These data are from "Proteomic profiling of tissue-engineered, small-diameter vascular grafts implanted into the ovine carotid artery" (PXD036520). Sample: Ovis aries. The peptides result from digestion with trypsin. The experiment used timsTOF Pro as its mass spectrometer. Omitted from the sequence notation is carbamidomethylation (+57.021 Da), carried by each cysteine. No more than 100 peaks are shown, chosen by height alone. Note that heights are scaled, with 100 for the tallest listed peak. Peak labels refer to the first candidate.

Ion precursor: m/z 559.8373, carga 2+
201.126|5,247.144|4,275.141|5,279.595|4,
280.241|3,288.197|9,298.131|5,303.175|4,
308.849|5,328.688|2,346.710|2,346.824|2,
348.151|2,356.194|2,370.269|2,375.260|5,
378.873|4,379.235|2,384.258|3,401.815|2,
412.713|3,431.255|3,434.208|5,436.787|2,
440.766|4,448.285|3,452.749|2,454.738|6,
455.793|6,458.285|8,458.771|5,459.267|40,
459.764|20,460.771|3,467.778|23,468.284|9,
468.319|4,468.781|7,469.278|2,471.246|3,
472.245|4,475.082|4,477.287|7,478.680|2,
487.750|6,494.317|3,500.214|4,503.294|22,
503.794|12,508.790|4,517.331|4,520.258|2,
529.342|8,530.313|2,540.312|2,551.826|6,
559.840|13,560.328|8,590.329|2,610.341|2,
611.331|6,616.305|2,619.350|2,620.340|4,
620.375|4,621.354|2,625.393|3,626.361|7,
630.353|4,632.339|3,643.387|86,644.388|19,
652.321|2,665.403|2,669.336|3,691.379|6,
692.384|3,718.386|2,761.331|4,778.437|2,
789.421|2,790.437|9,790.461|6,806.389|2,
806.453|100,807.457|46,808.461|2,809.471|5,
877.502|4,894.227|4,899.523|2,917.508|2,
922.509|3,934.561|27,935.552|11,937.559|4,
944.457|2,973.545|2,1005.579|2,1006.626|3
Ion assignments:
ion	m/z
y(2) +LR	288.197
y(4) +QI	529.342
y(5) +N	643.387
y(6) +Y	806.453
y(7) +K	934.561
y(7)++	467.778
y(8) +A	1005.579
y(8)++	503.294
b(5)	590.329
b(6) +Q	718.386
y(3)-NH3	384.258
y(5)-NH3	626.361
y(6)-NH3	789.421
y(7)-NH3	917.508
b(4)-H2O	458.285
b(4)-NH3	459.267
prec++	559.840
internal NQI	356.194
internal NQIL	469.278
y(8)++ isotope	503.794
y(5) isotope	644.388
y(6) isotope	807.457
y(6) 2nd isotope	808.461
Candidate sequences:
1. LAKYNQILR (prob. 99%)
Modifications: none
Calculated mass: 1117.6608 Da
Matched intensity: 58%
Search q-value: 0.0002
Stretches of unproven order: L8-R9